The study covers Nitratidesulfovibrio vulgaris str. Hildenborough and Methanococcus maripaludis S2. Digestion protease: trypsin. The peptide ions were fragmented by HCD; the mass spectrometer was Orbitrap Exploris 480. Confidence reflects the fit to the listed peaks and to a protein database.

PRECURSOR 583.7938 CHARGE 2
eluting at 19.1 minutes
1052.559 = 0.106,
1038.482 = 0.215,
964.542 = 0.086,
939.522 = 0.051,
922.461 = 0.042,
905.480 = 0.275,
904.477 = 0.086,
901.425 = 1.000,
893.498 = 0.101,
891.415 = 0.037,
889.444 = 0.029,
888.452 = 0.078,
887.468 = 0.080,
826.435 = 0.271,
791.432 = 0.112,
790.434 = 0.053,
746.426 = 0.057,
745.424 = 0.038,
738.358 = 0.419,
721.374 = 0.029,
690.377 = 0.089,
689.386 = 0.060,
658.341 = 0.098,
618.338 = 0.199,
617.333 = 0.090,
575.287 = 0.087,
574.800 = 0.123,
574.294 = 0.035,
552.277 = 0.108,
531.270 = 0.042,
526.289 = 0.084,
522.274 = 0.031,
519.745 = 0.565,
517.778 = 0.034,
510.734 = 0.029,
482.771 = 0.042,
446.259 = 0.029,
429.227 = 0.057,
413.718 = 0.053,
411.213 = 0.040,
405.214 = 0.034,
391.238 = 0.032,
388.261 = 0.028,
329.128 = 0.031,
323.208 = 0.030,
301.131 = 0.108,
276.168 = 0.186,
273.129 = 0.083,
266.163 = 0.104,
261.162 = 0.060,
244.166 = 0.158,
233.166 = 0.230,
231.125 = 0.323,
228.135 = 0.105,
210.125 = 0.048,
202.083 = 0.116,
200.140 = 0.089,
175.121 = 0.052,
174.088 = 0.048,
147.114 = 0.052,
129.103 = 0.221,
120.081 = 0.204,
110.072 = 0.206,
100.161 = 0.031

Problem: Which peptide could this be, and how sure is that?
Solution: KHYWFETR
Confidence: confident, 99%

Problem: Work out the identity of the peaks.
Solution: 901.425 is y6, 519.745 is y7^2, 738.358 is y5, 1038.482 is y7, 110.072 is Imm-H, 120.081 is Imm-F, 276.168 is y2, 301.131 is int(HY), 552.277 is y4, 266.163 is b2, 575.287 is prec-NH3^2, 429.227 is b3, 175.121 is y1, 411.213 is b3-H2O, 891.415 is b6, 405.214 is y3, 510.734 is y7-H2O^2

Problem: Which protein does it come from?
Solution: Amino acid ABC transporter, periplasmic amino acid-binding protein (DVU_0675, Q72EA3, Nitratidesulfovibrio vulgaris), residues 259 to 266.

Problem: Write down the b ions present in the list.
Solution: b2, b3 and b6.

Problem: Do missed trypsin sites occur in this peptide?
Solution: Total missed: 1 (after K1).